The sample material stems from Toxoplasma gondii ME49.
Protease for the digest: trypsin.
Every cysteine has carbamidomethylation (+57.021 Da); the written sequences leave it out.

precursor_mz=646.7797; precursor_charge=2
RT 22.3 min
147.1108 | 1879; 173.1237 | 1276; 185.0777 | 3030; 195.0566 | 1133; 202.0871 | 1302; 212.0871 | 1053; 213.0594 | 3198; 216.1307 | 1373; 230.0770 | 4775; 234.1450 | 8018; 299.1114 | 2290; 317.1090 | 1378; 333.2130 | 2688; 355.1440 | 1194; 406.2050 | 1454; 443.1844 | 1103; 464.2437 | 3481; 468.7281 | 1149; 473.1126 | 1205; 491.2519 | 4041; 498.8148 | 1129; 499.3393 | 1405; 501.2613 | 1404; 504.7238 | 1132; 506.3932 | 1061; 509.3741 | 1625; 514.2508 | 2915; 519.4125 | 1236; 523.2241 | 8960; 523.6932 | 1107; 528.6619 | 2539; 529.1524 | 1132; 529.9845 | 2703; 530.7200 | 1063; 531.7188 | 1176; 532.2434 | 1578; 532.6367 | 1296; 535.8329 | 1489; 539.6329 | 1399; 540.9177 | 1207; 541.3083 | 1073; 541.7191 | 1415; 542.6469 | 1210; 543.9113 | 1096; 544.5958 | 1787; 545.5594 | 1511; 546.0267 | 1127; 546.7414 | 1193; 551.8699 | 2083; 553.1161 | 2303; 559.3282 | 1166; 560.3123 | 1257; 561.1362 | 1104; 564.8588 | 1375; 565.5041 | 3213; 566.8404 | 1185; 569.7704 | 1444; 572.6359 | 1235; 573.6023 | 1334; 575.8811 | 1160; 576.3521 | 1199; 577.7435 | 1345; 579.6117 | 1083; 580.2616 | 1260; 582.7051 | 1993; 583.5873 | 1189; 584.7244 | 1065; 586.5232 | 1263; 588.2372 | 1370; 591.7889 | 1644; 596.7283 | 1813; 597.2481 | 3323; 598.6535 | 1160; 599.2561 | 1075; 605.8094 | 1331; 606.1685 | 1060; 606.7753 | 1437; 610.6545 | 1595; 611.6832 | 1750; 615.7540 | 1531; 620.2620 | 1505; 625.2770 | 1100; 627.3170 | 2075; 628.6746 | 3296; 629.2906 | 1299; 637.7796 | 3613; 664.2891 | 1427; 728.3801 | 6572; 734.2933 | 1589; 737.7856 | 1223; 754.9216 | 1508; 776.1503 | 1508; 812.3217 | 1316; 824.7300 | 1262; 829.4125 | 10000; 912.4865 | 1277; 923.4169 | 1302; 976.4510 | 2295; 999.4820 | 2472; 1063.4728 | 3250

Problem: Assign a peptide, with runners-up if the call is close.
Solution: DNSM[Oxidation]TTYMVSK [0.99]

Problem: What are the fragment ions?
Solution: {"147.1108": "y1", "234.1450": "y2", "333.2130": "y3", "627.3170": "y5", "829.4125": "y7", "976.4510": "y8", "1063.4728": "y9", "532.2434": "y9(2+)", "230.0770": "b2", "317.1090": "b3", "406.2050": "y7-H2O(2+)", "999.4820": "y9-CH4SO", "580.2616": "y10-H2O(2+)"}